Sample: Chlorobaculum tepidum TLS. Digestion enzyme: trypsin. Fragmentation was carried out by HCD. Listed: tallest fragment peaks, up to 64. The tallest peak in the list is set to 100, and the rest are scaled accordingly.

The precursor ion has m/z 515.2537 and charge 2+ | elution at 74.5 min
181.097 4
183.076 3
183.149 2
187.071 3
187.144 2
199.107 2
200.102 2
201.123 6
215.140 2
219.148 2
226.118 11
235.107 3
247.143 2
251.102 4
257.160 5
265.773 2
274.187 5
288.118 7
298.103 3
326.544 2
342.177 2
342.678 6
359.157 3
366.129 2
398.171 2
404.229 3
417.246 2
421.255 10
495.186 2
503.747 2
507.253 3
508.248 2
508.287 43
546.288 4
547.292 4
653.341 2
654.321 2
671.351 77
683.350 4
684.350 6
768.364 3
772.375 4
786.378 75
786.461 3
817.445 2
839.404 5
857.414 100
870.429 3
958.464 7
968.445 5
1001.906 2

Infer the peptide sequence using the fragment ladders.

The precursor at m/z 515.2537 with charge 2+ has a neutral mass of 1028.493 Da.

The y series goes from the C-terminus, and its starting value is water plus a proton (19.018):
y2 274.187: +255.169 = a gap (could be R + V, in either order)
y3 421.255: +147.068 = F
y4 508.287: +87.032 = S
y5 671.351: +163.064 = Y
y6 786.378: +115.027 = D
y7 857.414: +71.036 = A
y8 958.464: +101.050 = T
MH+ - last y ion: 71.04 = A

From these steps alone: ATADYSF[255.169].

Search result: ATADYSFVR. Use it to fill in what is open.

255.169: VR, 255.170 by calculation
The whole peptide comes to 1028.493 Da, against 1028.493 measured.

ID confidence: secure
Fragment assignments:
274.187	y2 +VR
421.255	y3 +F
508.287	y4 +S
671.351	y5 +Y
786.378	y6 +D
857.414	y7 +A
958.464	y8 +T
359.157	b4
257.160	y2-NH3
404.229	y3-NH3
653.341	y5-H2O
654.321	y5-NH3
768.364	y6-H2O
839.404	y7-H2O
226.118	b3-H2O
187.071	int(AD)
219.148	int(FV-CO)
235.107	int(SF)
247.143	int(FV)
251.102	int(YS)
288.118	int(TAD)
366.129	int(DYS)
398.171	int(YSF)